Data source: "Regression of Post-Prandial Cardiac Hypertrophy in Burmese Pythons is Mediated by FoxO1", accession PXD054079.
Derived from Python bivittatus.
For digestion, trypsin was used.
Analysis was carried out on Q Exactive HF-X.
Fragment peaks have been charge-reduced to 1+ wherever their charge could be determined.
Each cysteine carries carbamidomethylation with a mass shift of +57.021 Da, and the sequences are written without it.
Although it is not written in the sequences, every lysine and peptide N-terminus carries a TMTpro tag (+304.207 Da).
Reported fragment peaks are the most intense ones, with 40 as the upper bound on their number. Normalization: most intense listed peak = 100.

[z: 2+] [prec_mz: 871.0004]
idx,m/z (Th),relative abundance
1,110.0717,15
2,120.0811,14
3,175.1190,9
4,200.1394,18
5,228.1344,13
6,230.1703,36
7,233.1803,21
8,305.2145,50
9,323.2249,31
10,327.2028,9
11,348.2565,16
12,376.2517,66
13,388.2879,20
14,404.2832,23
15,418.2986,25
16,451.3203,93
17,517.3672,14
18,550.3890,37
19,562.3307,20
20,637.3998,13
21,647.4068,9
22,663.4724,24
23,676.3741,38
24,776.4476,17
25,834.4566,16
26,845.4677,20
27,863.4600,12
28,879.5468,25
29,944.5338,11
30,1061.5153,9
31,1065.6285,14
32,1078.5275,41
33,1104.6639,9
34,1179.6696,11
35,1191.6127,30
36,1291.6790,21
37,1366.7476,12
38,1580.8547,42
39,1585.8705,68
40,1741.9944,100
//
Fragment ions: 305.2145 (tag ion), 348.2565 (a1), 376.2517 (b1), 451.3203 (y1), 550.3890 (y2), 562.3307 (b2), 663.4724 (y3), 676.3741 (b3), 879.5468 (y5), 1065.6285 (y6), 1078.5275 (b6), 1179.6696 (y7), 1191.6127 (b7)
Peptide candidates:
1. AWNWSEIVK, probability 99%
Mods: only the fixed ones | Monoisotopic mass: 1739.9856 Da | Error: +0.4 ppm | Cleavages seen: 7 of 8 | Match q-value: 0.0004 | From protein: THO complex subunit 6 homolog (THOC6, A0A9F2R062) | Location: 86-94 | Species: Python bivittatus | Neutral mass: 1739.986 Da | Residues whose order the peaks leave open: S5-E6